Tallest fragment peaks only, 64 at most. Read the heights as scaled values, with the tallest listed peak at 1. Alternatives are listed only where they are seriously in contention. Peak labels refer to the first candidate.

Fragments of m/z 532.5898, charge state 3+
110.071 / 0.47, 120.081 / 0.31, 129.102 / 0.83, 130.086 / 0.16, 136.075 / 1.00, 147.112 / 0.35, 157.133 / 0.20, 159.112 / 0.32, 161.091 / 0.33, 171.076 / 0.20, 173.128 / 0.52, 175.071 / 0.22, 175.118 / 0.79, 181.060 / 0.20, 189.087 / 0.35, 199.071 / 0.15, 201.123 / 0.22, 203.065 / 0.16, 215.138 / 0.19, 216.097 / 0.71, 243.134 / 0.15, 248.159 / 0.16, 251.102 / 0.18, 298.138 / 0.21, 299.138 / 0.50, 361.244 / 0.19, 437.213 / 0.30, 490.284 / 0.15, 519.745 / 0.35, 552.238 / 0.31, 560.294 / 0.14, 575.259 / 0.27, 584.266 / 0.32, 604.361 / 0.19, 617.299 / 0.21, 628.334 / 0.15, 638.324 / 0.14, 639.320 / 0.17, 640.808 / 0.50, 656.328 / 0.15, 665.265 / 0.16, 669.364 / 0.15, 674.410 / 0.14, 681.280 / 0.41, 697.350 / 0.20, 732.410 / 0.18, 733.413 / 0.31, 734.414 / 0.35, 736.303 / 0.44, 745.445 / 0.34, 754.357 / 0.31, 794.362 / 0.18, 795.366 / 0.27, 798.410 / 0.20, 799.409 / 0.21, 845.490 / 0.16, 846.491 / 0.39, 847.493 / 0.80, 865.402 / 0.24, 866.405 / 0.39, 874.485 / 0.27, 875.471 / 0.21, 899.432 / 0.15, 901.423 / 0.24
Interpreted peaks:
- 175.118: y1
- 640.808: y10(2+)
- 110.071: H immonium
- 519.745: y8(2+)
- 584.266: y9(2+)
- 754.357: y6
- 120.081: F immonium
- 575.259: y9-18(2+)
- 901.423: y7
- 175.071: a2
- 298.138: b3-18
- 617.299: y5
- 697.350: y11(2+)
- 203.065: b2
ID: DSLIEHFHQENAR, near certain
Modifications: none; Formula: C68H102N22O23; Calculated monoisotopic mass: 1594.7488 Da; Mass error: -0.8 ppm; Share of listed intensity explained: 24%; Bond coverage: 8 of 12; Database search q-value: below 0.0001
Another precursor seems to contribute: KNPTNTAALEDFDR (3+, m/z 531.26): y3 437.213, y4 552.238, y5 681.280, y6 794.362, b8 798.410, y7 865.402

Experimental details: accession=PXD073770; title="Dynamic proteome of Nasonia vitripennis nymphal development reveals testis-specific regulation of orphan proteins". The analysed material came from Nasonia vitripennis. Protein cleavage by trypsin. Data were collected on Q Exactive HF.